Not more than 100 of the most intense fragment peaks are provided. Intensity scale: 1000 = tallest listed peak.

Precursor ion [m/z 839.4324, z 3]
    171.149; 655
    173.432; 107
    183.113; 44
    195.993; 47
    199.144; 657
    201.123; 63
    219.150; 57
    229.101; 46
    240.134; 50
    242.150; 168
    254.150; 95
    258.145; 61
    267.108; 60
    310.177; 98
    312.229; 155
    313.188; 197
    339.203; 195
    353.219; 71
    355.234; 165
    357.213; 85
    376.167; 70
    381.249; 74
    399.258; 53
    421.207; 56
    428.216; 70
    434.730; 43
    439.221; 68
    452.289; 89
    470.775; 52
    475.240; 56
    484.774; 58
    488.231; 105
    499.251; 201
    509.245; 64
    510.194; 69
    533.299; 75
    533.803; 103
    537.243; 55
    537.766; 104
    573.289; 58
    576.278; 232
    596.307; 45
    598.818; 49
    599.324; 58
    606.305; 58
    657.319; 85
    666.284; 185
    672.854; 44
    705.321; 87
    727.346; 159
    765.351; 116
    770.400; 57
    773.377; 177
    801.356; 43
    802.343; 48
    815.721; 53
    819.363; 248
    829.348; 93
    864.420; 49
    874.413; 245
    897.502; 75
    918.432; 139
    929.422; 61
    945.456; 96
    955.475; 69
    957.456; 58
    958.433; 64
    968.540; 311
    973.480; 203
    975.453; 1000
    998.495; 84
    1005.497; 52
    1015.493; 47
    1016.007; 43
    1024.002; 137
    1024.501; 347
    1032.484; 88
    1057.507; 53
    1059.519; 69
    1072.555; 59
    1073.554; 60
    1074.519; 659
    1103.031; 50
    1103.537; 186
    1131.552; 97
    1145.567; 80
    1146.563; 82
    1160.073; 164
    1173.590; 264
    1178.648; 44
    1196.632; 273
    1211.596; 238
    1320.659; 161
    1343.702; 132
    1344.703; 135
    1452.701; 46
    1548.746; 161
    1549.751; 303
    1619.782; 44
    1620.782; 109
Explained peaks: y2 = 310.177, y3 = 439.221, y4 = 576.278, y5 = 705.321, y6 = 819.363, y7 = 918.432, y8 = 975.453, y8++ = 488.231, y9 = 1074.519, y9++ = 537.766, y10 = 1173.590, y11 = 1320.659, y13 = 1548.746, y14 = 1619.782, y18++ = 1024.002, y19++ = 1059.519, y20++ = 1103.031, b2 = 199.144, b3 = 312.229, b4 = 399.258, b9 = 897.502, b10 = 968.540, b10++ = 484.774, b11++ = 533.299, b12 = 1196.632, b12++ = 598.818, b13 = 1343.702, y3-H2O = 421.207, y6-H2O = 801.356, y6-NH3 = 802.343, y8-NH3 = 958.433, y18-NH3++ = 1015.493, b4-H2O = 381.249, b5-H2O = 452.289, a2 = 171.149, int(IS-H2O) = 183.113, int(IS) = 201.123, int(PM) = 229.101, int(EH) = 267.108, int(PSK) = 313.188, int(VVGV) = 355.234, int(PMF) = 376.167, int(PSKD) = 428.216, int(PMFV) = 475.240, int(PSKDA) = 499.251, int(NEHE) = 510.194, int(PSKDAP) = 596.307, b12++ M+1 = 599.324, b13 M+1 = 1344.703
First choice: VVISAPSKDAPMFVVGVNEHEYK (99%)
Modifications: none
Formula: C114H178N28O34S
Precursor mass error: -1.1 ppm
Matched intensity: 60%
Cleavages seen: 17 of 22
Neutral mass: 2515.275 Da

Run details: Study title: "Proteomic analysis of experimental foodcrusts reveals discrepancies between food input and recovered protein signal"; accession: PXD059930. Enzyme: trypsin. For these measurements the instrument was Orbitrap Fusion and fragmentation was done by HCD.